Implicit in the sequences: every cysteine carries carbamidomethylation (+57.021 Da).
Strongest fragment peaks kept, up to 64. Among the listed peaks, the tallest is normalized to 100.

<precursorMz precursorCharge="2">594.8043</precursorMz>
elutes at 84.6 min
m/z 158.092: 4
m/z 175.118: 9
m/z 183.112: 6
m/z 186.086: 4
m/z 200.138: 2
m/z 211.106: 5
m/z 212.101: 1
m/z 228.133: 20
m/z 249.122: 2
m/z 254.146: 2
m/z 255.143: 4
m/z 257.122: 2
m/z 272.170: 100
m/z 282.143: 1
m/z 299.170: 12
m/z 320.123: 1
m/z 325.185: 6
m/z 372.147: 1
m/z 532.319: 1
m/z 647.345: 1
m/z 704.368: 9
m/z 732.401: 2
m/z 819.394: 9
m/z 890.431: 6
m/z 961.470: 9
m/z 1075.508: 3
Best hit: INAADGFLDPR
Probability: 99%
Modified residues: none | Theoretical neutral mass: 1187.5935 Da | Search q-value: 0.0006 | Precursor neutral mass: 1187.594 Da | Stretches of unproven order: F7-D9
Identified fragments: 158.09: y1-NH3 | 175.12: y1 | 186.09: internal NA | 200.14: a2 | 211.11: b2-NH3 | 228.13: b2 | 255.14: y2-NH3 | 257.12: internal NAA | 272.17: y2 | 282.14: b3-NH3 | 299.17: b3 | 320.12: internal DGF | 372.15: internal NAAD | 647.35: y5 | 704.37: y6 | 819.39: y7 | 890.43: y8 | 961.47: y9 | 1075.51: y10

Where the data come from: Proteolysis was carried out with trypsin. Source instrument: Q Exactive.